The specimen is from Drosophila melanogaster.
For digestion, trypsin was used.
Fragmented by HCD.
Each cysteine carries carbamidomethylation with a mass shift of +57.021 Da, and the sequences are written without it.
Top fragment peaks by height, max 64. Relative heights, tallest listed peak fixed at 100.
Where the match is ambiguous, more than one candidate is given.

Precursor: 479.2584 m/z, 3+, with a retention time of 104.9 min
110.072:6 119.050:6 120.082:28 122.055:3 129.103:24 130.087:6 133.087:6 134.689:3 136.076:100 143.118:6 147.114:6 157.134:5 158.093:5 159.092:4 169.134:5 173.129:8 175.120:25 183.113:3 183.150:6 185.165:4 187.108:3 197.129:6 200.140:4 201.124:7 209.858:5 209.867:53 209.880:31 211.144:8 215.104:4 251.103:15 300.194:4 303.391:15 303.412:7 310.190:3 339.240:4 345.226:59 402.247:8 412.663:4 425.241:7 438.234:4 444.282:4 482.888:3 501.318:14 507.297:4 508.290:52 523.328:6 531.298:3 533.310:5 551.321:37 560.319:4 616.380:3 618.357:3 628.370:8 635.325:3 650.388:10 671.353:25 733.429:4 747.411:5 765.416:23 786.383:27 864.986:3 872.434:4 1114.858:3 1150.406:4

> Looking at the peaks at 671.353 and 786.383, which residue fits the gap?
Peak-to-peak difference 115.030; matches aspartate (D), residue mass 115.027.

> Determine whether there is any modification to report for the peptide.
Yes. To be listed: cyclisation to pyroglutamate on the N-terminus.

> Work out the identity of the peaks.
175.120 is y1, 345.226 is y3, 508.290 is y4, 671.353 is y5, 786.383 is y6, 438.234 is b4, 551.321 is b5, 650.388 is b6, 765.416 is b7, 158.093 is y1-NH3, 533.310 is b5-H2O, 747.411 is b7-H2O, 523.328 is a5, 183.150 is int(PL-CO), 187.108 is int(VD-CO), 211.144 is int(PL), 215.104 is int(VD), 339.240 is int(KPL), 425.241 is int(PLVD), 136.076 is immonium Y

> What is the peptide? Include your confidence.
- [Gln->pyro-Glu]-QTKPLVDYYGLR	0.99

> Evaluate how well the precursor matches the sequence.
Error +1.8 ppm vs. calculated m/z 479.2575.

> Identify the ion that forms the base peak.
The peak at m/z 136.076 is assigned to immonium Y, which represents the immonium ion of tyrosine.